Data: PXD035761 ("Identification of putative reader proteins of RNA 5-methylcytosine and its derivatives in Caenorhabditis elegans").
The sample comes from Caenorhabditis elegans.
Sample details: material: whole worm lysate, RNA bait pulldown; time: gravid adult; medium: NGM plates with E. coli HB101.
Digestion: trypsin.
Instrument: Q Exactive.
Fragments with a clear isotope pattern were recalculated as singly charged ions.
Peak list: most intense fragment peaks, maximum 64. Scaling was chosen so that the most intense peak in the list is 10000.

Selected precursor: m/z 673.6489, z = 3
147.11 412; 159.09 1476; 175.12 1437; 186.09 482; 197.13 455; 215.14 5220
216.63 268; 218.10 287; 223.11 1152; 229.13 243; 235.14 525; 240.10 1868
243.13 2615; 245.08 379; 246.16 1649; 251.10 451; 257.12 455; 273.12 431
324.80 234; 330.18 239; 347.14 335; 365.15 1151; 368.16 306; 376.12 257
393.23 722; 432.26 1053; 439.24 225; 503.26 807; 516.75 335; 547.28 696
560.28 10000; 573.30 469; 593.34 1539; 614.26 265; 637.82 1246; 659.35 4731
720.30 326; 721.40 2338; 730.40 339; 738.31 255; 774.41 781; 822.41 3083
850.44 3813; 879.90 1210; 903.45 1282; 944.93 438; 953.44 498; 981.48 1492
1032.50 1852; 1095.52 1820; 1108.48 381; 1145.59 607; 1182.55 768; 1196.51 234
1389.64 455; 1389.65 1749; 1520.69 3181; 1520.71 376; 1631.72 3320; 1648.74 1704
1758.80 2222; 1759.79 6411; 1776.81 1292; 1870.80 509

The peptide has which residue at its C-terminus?
Lysine, symbol K.

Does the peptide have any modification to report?
No modifications to list.

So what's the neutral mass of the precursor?
From (m/z − 1.00728) × 3 we get 2017.925 Da.

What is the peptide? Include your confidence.
LEQQMDELEENIDREK, 99%

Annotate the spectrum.
y1 147.11, y3 432.26, y3++ 216.63, y4 547.28, y6 774.41, y7 903.45, y8 1032.50, y8++ 516.75, y9 1145.59, y9++ 573.30, y10++ 637.82, y11 1389.65, y12 1520.69, y13 1648.74, y14 1776.81, y15++ 953.44, b2 243.13, y13-NH3 1631.72, y14-H2O 1758.80, y14-NH3 1759.79, y14-H2O++ 879.90, y15-NH3++ 944.93, a2 215.14, internal QQ-CO 229.13, internal DE 245.08, internal QQ 257.12

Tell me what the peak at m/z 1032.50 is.
m/z 1032.50 is labelled y8, which refers to the last 8 residues (EENIDREK), charge 1+.

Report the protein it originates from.
Myosin-3 (myo-3, P12844), residues 1040 to 1055.